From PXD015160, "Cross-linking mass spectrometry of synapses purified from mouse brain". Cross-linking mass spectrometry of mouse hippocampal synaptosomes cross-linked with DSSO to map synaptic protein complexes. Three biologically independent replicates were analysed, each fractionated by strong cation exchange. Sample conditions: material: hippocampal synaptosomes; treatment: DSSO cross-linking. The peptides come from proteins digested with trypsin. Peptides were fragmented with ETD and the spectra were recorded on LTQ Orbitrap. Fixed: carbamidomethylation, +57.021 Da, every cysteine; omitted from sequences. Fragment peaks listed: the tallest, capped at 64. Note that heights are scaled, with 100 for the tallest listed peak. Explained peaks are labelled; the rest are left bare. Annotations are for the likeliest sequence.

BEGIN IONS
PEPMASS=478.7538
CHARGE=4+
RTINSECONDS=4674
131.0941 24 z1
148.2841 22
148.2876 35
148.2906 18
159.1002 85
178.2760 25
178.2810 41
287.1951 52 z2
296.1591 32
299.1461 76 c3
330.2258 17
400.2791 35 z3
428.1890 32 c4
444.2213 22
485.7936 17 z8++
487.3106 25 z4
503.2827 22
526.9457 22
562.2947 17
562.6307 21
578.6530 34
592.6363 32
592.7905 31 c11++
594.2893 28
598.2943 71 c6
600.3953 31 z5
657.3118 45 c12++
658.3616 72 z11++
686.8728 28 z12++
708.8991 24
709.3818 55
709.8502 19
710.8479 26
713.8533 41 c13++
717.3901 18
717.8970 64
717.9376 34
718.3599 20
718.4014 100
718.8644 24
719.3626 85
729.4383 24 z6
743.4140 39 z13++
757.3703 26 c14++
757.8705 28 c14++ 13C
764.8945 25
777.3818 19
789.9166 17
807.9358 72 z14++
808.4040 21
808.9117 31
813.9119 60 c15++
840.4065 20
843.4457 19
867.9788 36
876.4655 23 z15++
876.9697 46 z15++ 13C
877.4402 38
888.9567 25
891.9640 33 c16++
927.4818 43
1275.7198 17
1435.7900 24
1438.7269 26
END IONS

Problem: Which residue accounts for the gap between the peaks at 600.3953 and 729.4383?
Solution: The two peaks differ by 129.0430; this matches glutamate (E), residue mass 129.0426.

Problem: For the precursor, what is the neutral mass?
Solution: 1910.986 Da = 4 × (m/z − 1.00728).

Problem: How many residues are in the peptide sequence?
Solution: Peptide length = 17 residues.

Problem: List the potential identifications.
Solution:
* SGHELGM[Oxidation]TPLQELSLRK: 99%

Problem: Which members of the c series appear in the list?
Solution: c3, c4, c6, c11, c12, c13, c14, c15 and c16.

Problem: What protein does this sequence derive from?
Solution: Brefeldin A-inhibited guanine nucleotide-exchange protein 2 (Arfgef2, A2A5R2), residues 552 to 568.

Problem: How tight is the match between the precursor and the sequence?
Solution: theoretical_mz=478.7544; error=-1.2 ppm.